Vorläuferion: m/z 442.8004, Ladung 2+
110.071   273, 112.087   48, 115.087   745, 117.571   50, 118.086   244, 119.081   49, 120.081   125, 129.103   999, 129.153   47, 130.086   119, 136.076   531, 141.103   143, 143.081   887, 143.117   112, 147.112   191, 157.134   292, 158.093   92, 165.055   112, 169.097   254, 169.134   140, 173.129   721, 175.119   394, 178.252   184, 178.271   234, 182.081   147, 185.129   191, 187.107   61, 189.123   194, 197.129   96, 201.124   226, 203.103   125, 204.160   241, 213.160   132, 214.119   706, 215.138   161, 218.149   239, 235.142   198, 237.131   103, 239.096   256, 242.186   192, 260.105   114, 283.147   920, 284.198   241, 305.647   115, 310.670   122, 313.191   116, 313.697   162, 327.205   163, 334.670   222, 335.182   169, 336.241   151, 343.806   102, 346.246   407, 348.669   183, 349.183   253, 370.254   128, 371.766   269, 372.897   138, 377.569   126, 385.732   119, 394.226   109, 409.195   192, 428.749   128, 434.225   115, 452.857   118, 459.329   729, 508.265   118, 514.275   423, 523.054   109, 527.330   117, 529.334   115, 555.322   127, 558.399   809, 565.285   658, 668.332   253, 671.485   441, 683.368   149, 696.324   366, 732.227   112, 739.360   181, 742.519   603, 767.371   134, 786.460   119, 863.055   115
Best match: AAALVLKAK
Reliability: almost certain
Elemental formula: C41H77N11O10
Monoisotopic mass: 883.5855 Da
Matched intensity: 38%
Bonds covered: 7 of 8
Source protein: Talin-1 (TLN1, Q9Y490)
Position in protein: 679-687
Protein's organism: Homo sapiens
Precursor neutral mass: 883.586 Da
Order not fixed by the main ion series: none
Peak labels:
115.087: a2
129.103: y1-H2O
130.086: y1-NH3
143.081: b2
147.112: y1
201.124: y2-NH3
214.119: b3
218.149: y2
284.198: internal ALV
327.205: b4
336.241: y6++
346.246: y3
371.766: y7++
459.329: y4
558.399: y5
671.485: y6
742.519: y7

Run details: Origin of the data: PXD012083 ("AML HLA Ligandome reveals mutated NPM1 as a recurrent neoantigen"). The sample derives from Homo sapiens. The sample: clinical group: acute myeloid leukemia; extract: HLA-bound peptides (immunoprecipitation). Take into account that no protease digestion was applied to these peptides. Tandem mass spectra were obtained by HCD.